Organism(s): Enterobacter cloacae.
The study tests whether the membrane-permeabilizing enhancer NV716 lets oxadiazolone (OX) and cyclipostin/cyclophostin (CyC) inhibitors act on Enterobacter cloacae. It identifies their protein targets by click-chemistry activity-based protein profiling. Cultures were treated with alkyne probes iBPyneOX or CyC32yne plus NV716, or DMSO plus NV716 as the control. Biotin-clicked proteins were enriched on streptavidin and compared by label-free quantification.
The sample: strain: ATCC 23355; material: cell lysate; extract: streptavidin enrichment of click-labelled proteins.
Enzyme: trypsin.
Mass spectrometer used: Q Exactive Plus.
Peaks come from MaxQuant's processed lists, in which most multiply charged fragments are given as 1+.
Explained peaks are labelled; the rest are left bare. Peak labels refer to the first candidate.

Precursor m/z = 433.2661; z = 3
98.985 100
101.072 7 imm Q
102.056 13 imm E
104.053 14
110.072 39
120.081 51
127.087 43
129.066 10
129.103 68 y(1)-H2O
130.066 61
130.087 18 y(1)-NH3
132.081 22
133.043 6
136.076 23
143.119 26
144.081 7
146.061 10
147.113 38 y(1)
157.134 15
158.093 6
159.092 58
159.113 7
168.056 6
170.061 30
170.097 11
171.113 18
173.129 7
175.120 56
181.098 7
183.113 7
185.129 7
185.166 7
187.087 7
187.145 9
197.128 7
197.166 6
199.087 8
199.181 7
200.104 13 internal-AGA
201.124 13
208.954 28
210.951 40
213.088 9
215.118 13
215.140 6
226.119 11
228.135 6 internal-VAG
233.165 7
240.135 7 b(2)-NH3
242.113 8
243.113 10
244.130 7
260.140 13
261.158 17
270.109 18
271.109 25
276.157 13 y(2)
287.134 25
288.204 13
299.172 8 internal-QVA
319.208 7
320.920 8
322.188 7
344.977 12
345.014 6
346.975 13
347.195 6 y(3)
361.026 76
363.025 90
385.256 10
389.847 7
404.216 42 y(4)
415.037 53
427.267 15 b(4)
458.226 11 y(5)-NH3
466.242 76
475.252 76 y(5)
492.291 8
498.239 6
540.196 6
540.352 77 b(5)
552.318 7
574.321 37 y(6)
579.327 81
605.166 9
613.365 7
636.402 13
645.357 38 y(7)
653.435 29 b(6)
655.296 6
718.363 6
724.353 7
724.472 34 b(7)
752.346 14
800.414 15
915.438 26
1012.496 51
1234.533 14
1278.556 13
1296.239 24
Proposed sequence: KQVAILAVAGAEK
Posterior probability: 99%
Other contenders: nothing close
Modifications: none
Monoisotopic mass: 1296.7765 Da
Precursor error: -0.1 ppm
Intensity explained: 25%
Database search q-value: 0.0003
Stretches of unproven order: K1-A4